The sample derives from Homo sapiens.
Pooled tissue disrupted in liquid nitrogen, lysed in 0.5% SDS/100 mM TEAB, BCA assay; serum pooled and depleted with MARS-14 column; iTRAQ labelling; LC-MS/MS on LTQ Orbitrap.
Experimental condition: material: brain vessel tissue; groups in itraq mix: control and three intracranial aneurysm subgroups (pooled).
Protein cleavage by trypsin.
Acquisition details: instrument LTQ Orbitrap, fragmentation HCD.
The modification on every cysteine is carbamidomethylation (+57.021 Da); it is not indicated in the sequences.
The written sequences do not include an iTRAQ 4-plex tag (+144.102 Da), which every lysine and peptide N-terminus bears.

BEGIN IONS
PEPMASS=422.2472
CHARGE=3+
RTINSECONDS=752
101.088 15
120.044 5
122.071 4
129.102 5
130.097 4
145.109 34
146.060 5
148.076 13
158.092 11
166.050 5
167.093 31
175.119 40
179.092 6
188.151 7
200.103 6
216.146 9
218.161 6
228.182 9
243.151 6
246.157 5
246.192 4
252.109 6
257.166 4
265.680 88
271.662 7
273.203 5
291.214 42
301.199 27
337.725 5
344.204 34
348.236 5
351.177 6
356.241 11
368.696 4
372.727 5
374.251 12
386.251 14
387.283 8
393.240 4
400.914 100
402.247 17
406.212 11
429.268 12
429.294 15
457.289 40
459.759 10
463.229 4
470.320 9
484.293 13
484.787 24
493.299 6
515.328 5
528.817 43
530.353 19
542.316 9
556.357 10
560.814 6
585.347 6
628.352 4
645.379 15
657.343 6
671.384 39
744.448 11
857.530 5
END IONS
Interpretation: AQLVDM(+15.99)KR (high)
Modified residues: oxidation on M6
Error: -1.2 ppm
Cleavages seen: 6 of 7
From protein: Fibrinogen alpha chain (FGA, P02671)
Residues: 161-168
Interpreted peaks: prec-CH4SO 3+ 400.914, y1 175.119, b3 457.289, b5 671.384, b2 344.204, whole tag 145.109, y3-CH4SO 530.353, y4-CH4SO 645.379, a3 429.294, y1-NH3 158.092, y5-CH4SO 744.448, b4 556.357, b1 216.146, a1 188.151, y6-CH4SO 857.530